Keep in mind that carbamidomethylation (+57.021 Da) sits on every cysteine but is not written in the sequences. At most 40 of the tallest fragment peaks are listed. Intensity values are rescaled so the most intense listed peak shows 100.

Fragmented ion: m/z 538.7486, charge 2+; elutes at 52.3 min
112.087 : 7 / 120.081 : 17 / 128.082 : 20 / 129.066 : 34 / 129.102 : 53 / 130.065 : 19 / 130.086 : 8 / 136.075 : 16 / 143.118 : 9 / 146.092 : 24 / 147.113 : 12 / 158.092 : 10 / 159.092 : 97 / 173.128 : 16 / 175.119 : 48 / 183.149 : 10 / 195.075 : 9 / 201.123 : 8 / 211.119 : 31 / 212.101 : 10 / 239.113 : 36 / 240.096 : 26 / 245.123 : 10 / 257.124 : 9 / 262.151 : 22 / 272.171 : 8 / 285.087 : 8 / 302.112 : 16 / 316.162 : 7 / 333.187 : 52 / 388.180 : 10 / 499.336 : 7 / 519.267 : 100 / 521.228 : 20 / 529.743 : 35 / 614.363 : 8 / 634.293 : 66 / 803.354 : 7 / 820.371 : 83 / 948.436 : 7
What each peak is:
y_1 +R: 175.119
y_2 +S: 262.151
y_3 +A: 333.187
y_4 +W: 519.267
y_5 +D: 634.293
y_6 +W: 820.371
y_7 +Q: 948.436
b_2 +QQ: 257.124
y_1-NH3: 158.092
y_2-NH3: 245.123
y_3-NH3: 316.162
b_2-H2O: 239.113
b_2-NH3: 240.096
prec-H2O^2+: 529.743
WD internal: 302.112
immonium R-NH3: 112.087
immonium W: 159.092
Sequence: QQWDWASR
ID confidence: confident
Modified residues: none; Monoisotopic mass: 1075.4835 Da; Matched intensity: 63%; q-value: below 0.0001; From protein: Dihydrofolate synthase/folylpolyglutamate synthase (folC, Q1LKI6); Position in protein: 235-242; Species: Cupriavidus metallidurans; Observed mass: 1075.483 Da; Residues the ladder does not order: none

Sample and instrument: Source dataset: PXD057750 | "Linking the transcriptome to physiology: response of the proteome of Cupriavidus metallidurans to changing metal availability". Derived from Cupriavidus metallidurans CH34. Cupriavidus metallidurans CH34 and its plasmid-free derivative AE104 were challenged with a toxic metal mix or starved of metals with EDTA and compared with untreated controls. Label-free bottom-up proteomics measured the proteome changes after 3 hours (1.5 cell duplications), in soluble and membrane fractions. Sample conditions: medium: Tris-buffered mineral salt medium with sodium gluconate. For digestion, trypsin was used. Run on Orbitrap Exploris 480, fragmented with HCD.